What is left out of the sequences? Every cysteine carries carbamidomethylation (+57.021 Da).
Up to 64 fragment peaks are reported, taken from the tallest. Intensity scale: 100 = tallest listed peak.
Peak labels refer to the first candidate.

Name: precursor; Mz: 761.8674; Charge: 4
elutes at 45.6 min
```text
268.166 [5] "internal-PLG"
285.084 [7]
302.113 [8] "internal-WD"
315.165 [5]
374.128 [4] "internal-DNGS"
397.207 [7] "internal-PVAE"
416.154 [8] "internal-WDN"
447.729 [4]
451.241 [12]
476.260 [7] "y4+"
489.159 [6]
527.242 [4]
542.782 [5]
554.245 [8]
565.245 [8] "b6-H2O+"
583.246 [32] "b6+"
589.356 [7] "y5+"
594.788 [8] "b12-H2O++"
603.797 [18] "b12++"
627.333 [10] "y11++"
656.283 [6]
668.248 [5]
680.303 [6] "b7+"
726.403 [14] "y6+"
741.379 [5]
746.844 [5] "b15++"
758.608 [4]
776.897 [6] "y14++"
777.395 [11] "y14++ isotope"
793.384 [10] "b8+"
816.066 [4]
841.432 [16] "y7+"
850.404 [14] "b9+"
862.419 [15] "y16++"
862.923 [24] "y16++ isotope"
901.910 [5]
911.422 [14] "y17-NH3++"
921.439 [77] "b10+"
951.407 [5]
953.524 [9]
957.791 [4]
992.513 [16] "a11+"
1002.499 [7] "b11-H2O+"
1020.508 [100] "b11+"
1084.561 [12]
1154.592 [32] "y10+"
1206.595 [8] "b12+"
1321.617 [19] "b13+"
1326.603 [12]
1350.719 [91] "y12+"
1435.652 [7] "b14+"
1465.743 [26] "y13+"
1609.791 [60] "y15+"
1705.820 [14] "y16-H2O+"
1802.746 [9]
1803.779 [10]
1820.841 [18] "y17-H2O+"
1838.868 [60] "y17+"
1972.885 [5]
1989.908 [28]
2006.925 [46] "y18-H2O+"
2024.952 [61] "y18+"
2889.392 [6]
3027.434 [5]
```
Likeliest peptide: SADTAHPLGAVWDNGSDPVAELDHLMAVR - secure
Formula: C131H202N38O44S
Theoretical neutral mass: 3043.4458 Da
Intensity explained: 83%
Protein match: Zinc-dependent metalloprotease, MMP subfamily 2 (CCNA_03467, A0A0H3CF07)
Residues: 527-555
Measured neutral mass: 3043.440 Da

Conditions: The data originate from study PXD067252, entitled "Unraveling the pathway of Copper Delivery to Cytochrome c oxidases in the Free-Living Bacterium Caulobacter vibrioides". This sample is of Caulobacter vibrioides NA1000 origin. Conditions of this sample: strain: NA1000; material: whole cells. Proteins were subjected to digestion with trypsin. What were the spectra measured on? timsTOF Pro.